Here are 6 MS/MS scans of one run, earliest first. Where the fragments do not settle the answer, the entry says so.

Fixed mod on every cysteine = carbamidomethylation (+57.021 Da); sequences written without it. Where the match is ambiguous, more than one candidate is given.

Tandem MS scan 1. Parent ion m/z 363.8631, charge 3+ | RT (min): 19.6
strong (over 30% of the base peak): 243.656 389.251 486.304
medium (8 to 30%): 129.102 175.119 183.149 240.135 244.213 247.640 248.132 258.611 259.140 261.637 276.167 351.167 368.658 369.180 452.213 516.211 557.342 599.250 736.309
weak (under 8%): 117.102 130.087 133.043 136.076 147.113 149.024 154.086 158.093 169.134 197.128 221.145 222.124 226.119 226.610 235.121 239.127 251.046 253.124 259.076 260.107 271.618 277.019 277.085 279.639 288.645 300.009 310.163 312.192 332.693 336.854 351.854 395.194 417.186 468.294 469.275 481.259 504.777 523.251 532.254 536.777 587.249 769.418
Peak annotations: y1 +R at 175.119; y2 +T at 276.167; y3 +I at 389.251; y4 +P at 486.304; y4 2+ at 243.656; y5 +A at 557.342; y8 2+ +KEM[Oxidation] at 481.259; b6 2+ at 351.167; y1-NH3 at 158.093; y2-NH3 at 259.140; y4-H2O at 468.294; y4-NH3 at 469.275; y7-CH4SO at 769.418; b2-NH3 at 240.135; b3-NH3 at 369.180; b4-NH3 at 516.211; b4-NH3 2+ at 258.611; b5-NH3 at 587.249; internal EM[Oxidation]-H2O at 259.076; internal EM[Oxidation] at 277.085; internal PIT at 312.192
Candidate: QKEM[Oxidation]APITR
Probability: 99%
Chemical formula: C45H80N14O15S
Precursor mass error: +2.4 ppm
Share of listed intensity explained: 54%
Order not shown by the fragments: K2-M4

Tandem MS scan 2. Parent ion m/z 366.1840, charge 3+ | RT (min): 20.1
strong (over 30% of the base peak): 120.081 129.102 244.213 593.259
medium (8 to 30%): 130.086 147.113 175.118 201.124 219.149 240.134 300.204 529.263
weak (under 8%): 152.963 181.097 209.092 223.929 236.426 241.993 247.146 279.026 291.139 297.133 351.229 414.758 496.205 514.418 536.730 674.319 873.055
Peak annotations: y1 +K at 147.113; y4 +SM[Oxidation]D at 496.205; y5 +P at 593.259; y5 2+ at 297.133; b2 +FV at 247.146; y1-H2O at 129.102; y1-NH3 at 130.086; y5-CH4SO at 529.263; a2 at 219.149; immonium F at 120.081
Candidate: FVEKPSM[Oxidation]DK
Probability: 70%

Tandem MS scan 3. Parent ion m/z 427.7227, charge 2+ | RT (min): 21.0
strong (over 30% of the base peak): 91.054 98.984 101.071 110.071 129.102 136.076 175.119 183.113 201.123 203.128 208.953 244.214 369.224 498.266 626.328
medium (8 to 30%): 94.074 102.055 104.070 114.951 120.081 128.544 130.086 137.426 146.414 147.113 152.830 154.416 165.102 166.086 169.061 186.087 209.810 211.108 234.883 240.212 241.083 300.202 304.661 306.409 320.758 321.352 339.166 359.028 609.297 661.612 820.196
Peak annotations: y1 +R at 175.119; y3 +PP at 369.224; y4 +E at 498.266; y5 +Q at 626.328; y5-NH3 at 609.297; y5-H2O 2+ at 304.661; b2-H2O at 211.108; b3-H2O at 339.166; a1 at 102.055; a2 at 201.123; immonium Q at 101.071
Candidate: EVQEPPR
Probability: 85%
Chemical formula: C36H59N11O13
Precursor mass error: +1.7 ppm
Share of listed intensity explained: 33%
Order not shown by the fragments: E1-V2

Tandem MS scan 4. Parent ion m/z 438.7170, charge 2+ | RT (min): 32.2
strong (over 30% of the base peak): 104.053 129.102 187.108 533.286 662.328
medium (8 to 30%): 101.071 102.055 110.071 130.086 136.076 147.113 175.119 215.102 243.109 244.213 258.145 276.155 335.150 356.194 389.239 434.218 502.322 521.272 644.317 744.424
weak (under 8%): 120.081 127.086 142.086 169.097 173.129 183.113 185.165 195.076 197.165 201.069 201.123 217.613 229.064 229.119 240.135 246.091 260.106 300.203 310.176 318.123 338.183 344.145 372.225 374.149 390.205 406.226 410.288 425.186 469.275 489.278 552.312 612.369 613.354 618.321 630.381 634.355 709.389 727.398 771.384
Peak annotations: none made
Candidate: no confident match
Part of the spectrum fits: MNQIIEK, charge 2, m/z 438.24; its peaks: y1 at 147.113; b2 at 246.091; y2 at 276.155; b3 at 374.149; y3 at 389.239; y4 at 502.322; y5 at 630.381; y6 at 744.424

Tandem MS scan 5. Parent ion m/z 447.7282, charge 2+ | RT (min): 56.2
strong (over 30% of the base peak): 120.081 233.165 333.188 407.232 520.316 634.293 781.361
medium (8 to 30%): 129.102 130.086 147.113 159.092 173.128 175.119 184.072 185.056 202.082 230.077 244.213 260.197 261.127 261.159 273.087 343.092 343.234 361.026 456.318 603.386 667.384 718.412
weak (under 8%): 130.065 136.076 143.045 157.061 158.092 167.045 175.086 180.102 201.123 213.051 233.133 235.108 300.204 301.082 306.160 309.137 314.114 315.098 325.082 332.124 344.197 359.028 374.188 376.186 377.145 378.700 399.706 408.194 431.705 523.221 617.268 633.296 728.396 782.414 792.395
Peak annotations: y1 +R at 175.119; y3 +SA at 333.188; y5 +WD at 634.293; y6 +F at 781.361; b2 +IF at 261.159; y1-NH3 at 158.092; y5-NH3 at 617.268; y5-NH3 2+ at 309.137; a2 at 233.165; immonium F at 120.081; immonium W at 159.092
Candidate: IFWDSAR
Probability: 55%

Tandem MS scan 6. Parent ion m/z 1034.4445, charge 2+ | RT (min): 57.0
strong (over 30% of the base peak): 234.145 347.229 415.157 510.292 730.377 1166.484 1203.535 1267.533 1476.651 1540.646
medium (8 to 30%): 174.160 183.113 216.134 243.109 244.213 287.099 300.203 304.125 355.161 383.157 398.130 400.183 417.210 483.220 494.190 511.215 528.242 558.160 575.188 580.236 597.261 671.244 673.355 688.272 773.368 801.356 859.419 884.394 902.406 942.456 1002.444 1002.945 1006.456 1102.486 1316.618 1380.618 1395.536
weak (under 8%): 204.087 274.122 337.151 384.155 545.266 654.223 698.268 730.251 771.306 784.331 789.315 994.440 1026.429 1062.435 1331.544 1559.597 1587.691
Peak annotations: none made
Candidate: not identified

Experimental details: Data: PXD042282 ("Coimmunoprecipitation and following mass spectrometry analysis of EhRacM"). organism=Entamoeba histolytica HM-1:IMSS. The study asks which proteins bind the Rho small GTPase EhRacM, a negative regulator of macropinocytosis in Entamoeba histolytica. HA-tagged EhRacM and an empty HA vector (mock) were expressed in trophozoites, crosslinked, and immunoprecipitated with anti-HA. Three independent co-IP pairs were analysed by shotgun proteomics. The sample: strain: HM-1:IMSS; material: trophozoites; genotype: empty vector (pEhEx-HA mock); treatment: DSP crosslinking; medium: BIS medium; extract: anti-HA co-immunoprecipitation eluate. Protease for the digest: trypsin. The spectra were recorded on Orbitrap Fusion Lumos.